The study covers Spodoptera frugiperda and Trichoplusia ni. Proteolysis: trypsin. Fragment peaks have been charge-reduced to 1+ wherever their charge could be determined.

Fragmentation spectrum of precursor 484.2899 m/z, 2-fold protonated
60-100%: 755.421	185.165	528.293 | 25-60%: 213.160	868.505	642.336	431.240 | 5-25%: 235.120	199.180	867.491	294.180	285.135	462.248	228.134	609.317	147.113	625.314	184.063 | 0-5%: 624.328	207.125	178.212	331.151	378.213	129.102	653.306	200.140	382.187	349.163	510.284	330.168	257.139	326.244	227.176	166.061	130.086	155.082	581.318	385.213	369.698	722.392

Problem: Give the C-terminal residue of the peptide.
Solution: Lysine, symbol K.

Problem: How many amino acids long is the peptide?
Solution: Residue count: 8.

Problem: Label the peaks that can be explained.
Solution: 129.102 [y1-H2O] | 130.086 [y1-NH3] | 147.113 [y1] | 185.165 [a2] | 199.180 [int LI-CO] | 200.140 [int IN-CO] | 207.125 [int PH-CO] | 213.160 [b2] | 227.176 [int LI] | 228.134 [int IN] | 235.120 [int PH] | 257.139 [int HF-CO] | 285.135 [int HF] | 294.180 [y2] | 326.244 [b3] | 349.163 [int NPH] | 369.698 [y6-NH3++] | 378.213 [y6++] | 382.187 [int PHF] | 431.240 [y3] | 462.248 [int INPH] | 510.284 [y4-H2O] | 528.293 [y4] | 625.314 [y5-NH3] | 642.336 [y5] | 755.421 [y6] | 868.505 [y7]

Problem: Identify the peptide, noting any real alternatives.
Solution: VLINPHFK - 99%

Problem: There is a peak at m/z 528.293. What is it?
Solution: Assignment for m/z 528.293: y4, i.e. the last 4 residues (PHFK), charge 1+.

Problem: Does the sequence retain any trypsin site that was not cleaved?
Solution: None.

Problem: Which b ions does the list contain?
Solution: b2 and b3.

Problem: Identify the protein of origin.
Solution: SFRICE_006398 (SFRICE_006398, A0A2H1W2I5, Spodoptera frugiperda), residues 627 to 634; it is shared, with other genes numbering 3.